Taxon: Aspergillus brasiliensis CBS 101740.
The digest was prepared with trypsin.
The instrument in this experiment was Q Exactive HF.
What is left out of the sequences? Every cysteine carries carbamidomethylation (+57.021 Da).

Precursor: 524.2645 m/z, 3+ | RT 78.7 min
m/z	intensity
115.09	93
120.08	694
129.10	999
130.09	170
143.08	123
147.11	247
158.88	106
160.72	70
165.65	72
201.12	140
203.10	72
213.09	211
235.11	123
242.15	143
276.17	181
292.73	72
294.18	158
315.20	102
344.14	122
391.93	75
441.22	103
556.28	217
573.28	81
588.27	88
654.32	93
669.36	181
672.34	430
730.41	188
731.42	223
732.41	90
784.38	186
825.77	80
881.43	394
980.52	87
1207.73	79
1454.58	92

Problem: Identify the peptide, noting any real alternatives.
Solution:
- EGEFKVPDLDFFK (very strong, 99%)

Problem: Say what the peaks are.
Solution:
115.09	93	?
120.08	694	Imm-F
129.10	999	y1-H2O+
130.09	170	y1-NH3+
143.08	123	?
147.11	247	y1+
158.88	106	?
160.72	70	?
165.65	72	?
201.12	140	?
203.10	72	?
213.09	211	int. PD
235.11	123	?
242.15	143	?
276.17	181	y2-H2O+
292.73	72	?
294.18	158	y2+
315.20	102	?
344.14	122	int. DLD
391.93	75	?
441.22	103	y7++
556.28	217	y4+
573.28	81	b5-H2O+
588.27	88	int. PDLDF
654.32	93	?
669.36	181	y5+
672.34	430	b6-H2O+
730.41	188	?
731.42	223	?
732.41	90	?
784.38	186	y6+
825.77	80	?
881.43	394	y7+
980.52	87	y8+
1207.73	79	?
1454.58	92	?